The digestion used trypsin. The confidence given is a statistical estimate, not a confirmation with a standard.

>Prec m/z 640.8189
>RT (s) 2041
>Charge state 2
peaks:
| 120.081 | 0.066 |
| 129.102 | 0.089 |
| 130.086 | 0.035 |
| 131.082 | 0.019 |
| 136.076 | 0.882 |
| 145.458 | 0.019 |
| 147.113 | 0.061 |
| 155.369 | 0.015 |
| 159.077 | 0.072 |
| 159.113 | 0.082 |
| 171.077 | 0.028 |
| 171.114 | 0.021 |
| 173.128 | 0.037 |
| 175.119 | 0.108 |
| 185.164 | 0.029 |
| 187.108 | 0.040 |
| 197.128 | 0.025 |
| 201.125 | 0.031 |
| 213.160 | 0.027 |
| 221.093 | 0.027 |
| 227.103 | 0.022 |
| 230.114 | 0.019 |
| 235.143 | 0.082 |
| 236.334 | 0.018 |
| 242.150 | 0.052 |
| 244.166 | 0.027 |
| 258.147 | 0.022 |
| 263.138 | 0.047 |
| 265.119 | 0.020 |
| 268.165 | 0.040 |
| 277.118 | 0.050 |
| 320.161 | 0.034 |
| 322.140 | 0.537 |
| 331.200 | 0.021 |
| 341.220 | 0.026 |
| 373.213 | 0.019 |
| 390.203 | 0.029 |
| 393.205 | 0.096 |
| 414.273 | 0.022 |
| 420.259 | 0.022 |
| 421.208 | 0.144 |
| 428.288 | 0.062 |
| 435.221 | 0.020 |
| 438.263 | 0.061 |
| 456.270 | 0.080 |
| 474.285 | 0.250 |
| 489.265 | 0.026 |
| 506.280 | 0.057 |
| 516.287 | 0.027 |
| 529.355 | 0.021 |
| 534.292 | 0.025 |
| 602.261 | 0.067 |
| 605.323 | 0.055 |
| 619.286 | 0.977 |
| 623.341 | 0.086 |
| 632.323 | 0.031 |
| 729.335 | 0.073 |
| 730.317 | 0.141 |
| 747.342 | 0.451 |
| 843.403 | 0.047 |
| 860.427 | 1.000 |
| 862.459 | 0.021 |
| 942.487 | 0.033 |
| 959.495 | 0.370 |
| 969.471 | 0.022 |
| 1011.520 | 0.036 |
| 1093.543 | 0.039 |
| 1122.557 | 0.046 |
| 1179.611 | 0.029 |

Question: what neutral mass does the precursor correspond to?
1279.623 Da, calculated as (m/z − 1.00728) × 2.

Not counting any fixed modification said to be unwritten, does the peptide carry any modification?
None.

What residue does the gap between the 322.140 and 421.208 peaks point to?
The residue matching the gap of 99.068 is valine (V), residue mass 99.068.

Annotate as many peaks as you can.
y(1) 175.119 | y(5) 619.286 | y(6) 747.342 | y(7) 860.427 | y(8) 959.495 | y(9) 1122.557 | b(2) 159.077 | b(3) 322.140 | b(4) 421.208 | b(5) 534.292 | y(5)-17 602.261 | y(6)-18 729.335 | y(6)-17 730.317 | y(7)-17 843.403 | b(5)-18 516.287 | a(2) 131.082 | internal VL-28 185.164 | internal VL 213.160 | internal GY 221.093 | internal PE 227.103 | internal YV-28 235.143 | internal LQ 242.150 | internal YV 263.138 | internal GYV 320.161 | internal VLQ 341.220 | immonium Y 136.076

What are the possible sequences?
TGYVLQPESMR
Certainty: very high, 99%